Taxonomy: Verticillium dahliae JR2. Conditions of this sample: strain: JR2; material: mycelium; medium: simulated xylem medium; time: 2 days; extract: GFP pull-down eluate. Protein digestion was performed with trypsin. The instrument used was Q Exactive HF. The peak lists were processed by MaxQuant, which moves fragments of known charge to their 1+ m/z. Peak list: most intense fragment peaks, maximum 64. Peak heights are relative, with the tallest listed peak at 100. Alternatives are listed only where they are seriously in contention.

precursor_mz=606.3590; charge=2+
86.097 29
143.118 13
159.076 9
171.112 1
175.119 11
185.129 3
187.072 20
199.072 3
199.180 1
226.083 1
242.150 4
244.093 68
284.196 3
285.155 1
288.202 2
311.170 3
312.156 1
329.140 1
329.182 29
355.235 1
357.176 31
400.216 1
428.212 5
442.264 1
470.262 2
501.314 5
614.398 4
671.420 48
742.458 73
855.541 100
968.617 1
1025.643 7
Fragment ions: 175.119 [y1 +R] | 288.202 [y2 +L] | 501.314 [y4 +NV] | 614.398 [y5 +L] | 671.420 [y6 +G] | 742.458 [y7 +A] | 855.541 [y8 +I] | 968.617 [y9 +I] | 1025.643 [y10 +G] | 187.072 [b2 +DA] | 244.093 [b3 +G] | 357.176 [b4 +I] | 470.262 [b5 +I] | 226.083 [b3-H2O] | 159.076 [a2] | 329.182 [a4] | 442.264 [a5] | 143.118 [int(GI-CO)] | 171.112 [int(GI)] | 185.129 [int(IA)] | 242.150 [int(AGI)] | 284.196 [int(GII)] | 285.155 [int(GLN)] | 355.235 [int(AGII)] | 86.097 [immonium L/I]
Shortlist:
  DAGIIAGLNVLR [possible]
  DAGLIAGLNVLR [possible]
Neutral mass: 1210.703 Da